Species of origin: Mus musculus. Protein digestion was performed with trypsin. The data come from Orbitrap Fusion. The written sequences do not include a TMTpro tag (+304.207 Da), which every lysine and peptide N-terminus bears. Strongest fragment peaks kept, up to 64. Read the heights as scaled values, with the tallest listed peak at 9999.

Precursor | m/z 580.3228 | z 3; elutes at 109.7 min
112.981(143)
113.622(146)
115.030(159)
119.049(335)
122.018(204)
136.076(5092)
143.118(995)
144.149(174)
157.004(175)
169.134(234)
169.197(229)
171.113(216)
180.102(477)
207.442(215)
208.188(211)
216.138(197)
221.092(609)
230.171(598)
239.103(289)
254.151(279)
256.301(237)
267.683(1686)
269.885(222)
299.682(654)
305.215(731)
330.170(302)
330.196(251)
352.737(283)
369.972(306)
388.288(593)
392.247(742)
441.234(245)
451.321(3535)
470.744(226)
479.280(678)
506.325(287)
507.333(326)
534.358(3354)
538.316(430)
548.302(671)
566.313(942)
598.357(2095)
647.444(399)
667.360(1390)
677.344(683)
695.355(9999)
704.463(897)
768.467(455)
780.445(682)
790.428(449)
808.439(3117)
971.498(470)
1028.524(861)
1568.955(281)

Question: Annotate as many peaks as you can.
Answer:
Y immonium: 136.076
int. GL-CO: 143.118
int. GL: 171.113
int. YG: 221.092
y2-CH4SO++: 267.683
y2++: 299.682
intact tag: 305.215
b1: 392.247
y1: 451.321
b2: 479.280
y2-CH4SO: 534.358
a3: 538.316
b3-H2O: 548.302
b3: 566.313
y2: 598.357
y3-CH4SO: 647.444
a4: 667.360
b4-H2O: 677.344
b4: 695.355
y4-CH4SO: 704.463
y4: 768.467
a5: 780.445
b5-H2O: 790.428
b5: 808.439
b6: 971.498
b7: 1028.524

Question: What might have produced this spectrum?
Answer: SSSEIYGLM[Oxidation]K 0.99

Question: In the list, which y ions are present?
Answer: y1, y2 and y4.

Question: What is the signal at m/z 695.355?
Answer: You are looking at b4 at m/z 695.355, which corresponds to the first 4 residues (SSSE), charge 1+.

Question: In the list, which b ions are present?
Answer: b1, b2, b3, b4, b5, b6 and b7.